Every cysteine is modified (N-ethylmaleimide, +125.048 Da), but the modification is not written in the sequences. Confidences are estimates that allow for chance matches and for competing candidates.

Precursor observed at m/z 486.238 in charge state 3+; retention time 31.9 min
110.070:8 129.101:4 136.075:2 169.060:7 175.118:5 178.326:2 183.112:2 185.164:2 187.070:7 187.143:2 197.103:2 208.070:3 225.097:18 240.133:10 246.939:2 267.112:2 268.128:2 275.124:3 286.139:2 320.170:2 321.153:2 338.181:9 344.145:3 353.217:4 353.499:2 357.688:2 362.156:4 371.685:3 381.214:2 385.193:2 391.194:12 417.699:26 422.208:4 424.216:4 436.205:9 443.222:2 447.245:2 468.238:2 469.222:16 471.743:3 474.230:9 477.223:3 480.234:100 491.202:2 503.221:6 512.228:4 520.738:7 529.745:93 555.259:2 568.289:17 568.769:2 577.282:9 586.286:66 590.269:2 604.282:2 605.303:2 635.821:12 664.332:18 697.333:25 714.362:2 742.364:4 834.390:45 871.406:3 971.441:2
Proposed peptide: EGVLSHHEVMYR (confidence 99%)
Modified residues: none
Chemical formula: C63H97N19O19S
Calculated mass: 1455.6929 Da
Cleavages seen: 11 of 11
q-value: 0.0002
Measured neutral mass: 1455.692 Da
Stretches of unproven order: none
Identified fragments:
110.070 8 immonium H
129.101 4 unassigned
136.075 2 immonium Y
169.060 7 b2-H2O
175.118 5 y1
178.326 2 unassigned
183.112 2 unassigned
185.164 2 unassigned
187.070 7 b2
187.143 2 unassigned
197.103 2 int. SH-CO
208.070 3 unassigned
225.097 18 int. SH
240.133 10 unassigned
246.939 2 unassigned
267.112 2 unassigned
268.128 2 b3-H2O
275.124 3 int. HH
286.139 2 b3
320.170 2 y2-H2O
321.153 2 y2-NH3
338.181 9 y2
344.145 3 int. SHH-H2O
353.217 4 unassigned
353.499 2 unassigned
357.688 2 unassigned
362.156 4 int. SHH
371.685 3 b7-H2O²⁺
381.214 2 b4-H2O
385.193 2 unassigned
391.194 12 y9³⁺
417.699 26 y6²⁺
422.208 4 unassigned
424.216 4 y10³⁺
436.205 9 b8-H2O²⁺
443.222 2 y11³⁺
447.245 2 unassigned
468.238 2 unassigned
469.222 16 y3
471.743 3 unassigned
474.230 9 unassigned
477.223 3 y7-H2O²⁺
480.234 100 p-H2O³⁺
491.202 2 int. SHHE
503.221 6 unassigned
512.228 4 unassigned
520.738 7 y8-H2O²⁺
529.745 93 y8²⁺
555.259 2 unassigned
568.289 17 y4
568.769 2 unassigned
577.282 9 y9-H2O²⁺
586.286 66 y9²⁺
590.269 2 unassigned
604.282 2 unassigned
605.303 2 b6-H2O
635.821 12 y10²⁺
664.332 18 y11²⁺
697.333 25 y5
714.362 2 unassigned
742.364 4 b7-H2O
834.390 45 y6
871.406 3 b8-H2O
971.441 2 y7

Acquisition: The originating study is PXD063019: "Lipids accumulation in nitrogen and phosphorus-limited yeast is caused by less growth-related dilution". Species listed for the study: Yarrowia lipolytica and Rhodotorula toruloides. Sample details: strain: IFO0880; material: cells; method: label-free data-dependent acquisition, Orbitrap Fusion Lumos. Proteins were proteolysed with trypsin. Fragmentation | HCD.